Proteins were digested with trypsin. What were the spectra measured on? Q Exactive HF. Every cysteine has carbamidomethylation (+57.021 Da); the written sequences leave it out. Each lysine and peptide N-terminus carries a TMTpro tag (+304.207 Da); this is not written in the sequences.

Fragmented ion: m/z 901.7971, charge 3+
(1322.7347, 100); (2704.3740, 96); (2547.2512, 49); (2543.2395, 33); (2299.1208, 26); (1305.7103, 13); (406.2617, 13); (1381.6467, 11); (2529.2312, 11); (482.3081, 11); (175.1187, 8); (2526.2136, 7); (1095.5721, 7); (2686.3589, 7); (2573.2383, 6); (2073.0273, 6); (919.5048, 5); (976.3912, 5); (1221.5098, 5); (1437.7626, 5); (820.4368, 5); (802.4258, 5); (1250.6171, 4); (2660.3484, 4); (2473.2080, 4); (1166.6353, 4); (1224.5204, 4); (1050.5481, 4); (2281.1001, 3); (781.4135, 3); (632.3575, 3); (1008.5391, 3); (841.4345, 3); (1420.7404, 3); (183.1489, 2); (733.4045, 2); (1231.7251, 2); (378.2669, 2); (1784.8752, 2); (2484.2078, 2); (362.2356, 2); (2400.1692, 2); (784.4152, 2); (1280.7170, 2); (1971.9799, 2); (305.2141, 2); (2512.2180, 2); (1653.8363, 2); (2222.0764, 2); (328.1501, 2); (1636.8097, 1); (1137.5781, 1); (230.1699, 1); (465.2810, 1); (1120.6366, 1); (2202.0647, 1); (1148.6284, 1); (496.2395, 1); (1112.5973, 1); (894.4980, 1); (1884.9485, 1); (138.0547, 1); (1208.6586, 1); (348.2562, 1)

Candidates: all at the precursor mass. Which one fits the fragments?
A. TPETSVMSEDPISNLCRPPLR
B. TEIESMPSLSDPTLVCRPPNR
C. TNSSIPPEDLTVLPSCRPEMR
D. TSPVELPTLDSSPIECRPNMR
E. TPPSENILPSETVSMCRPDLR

The answer is A. Counting the matched b and y ions gives 16 for A, 4 for B, 3 for C, 3 for D and 3 for E.

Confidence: 99%
Annotation: y1+ at 175.1187, intact tag at 305.2141, int PET at 328.1501, a1+ at 378.2669, b1+ at 406.2617, y4-NH3+ at 465.2810, y4+ at 482.3081, b3+ at 632.3575, b4+ at 733.4045, y6-NH3+ at 781.4135, b5-H2O+ at 802.4258, b5+ at 820.4368, y7-NH3+ at 894.4980, b6+ at 919.5048, y8-NH3+ at 1008.5391, b7+ at 1050.5481, y9-NH3+ at 1095.5721, y9+ at 1112.5973, b8+ at 1137.5781, y10-NH3+ at 1208.6586, y11-NH3+ at 1305.7103, y11+ at 1322.7347, b10+ at 1381.6467, y12-NH3+ at 1420.7404, y12+ at 1437.7626, y14-NH3+ at 1636.8097, y14+ at 1653.8363, y15+ at 1784.8752, b17+ at 2222.0764, y20-NH3+ at 2281.1001, b20-NH3+ at 2512.2180